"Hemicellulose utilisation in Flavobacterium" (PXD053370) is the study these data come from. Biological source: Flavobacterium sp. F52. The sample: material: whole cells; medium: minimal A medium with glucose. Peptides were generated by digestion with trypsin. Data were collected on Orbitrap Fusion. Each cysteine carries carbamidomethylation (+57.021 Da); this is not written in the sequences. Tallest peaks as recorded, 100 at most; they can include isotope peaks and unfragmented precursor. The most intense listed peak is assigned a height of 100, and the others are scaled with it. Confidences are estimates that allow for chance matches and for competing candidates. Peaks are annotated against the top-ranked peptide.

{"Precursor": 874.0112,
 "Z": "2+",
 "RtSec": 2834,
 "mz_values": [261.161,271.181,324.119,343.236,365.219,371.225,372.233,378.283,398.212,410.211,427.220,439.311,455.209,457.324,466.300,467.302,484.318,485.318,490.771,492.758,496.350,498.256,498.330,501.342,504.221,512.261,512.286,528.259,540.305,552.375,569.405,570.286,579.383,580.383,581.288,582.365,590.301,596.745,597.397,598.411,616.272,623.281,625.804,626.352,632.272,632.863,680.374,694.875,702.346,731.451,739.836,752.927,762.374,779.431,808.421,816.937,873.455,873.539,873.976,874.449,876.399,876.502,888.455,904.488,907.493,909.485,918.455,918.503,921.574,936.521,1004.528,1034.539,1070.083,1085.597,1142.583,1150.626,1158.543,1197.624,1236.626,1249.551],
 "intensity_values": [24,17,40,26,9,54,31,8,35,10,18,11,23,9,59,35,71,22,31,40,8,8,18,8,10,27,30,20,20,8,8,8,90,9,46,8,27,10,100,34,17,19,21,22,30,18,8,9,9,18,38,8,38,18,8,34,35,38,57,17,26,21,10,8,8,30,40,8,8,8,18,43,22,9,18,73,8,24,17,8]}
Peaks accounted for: b6 at 597.397 | b6-H2O at 579.383 | y10 at 1150.626 | b5 at 484.318 | b5-H2O at 466.300 | b4 at 371.225 | b5-H2O isotope at 467.302 | y4 at 512.286 | a4 at 343.236 | b5 isotope at 485.318 | y3 at 365.219 | b6-H2O isotope at 580.383 | a6 at 569.405 | b9 at 921.574
Top hit: TIGVIIPNILNSFFAK
How sure: very likely, 90%
Not ruled out: nothing close
PTMs: none
Elemental formula: C84H135N19O21
Error: -0.1 ppm
Matched intensity: 31%
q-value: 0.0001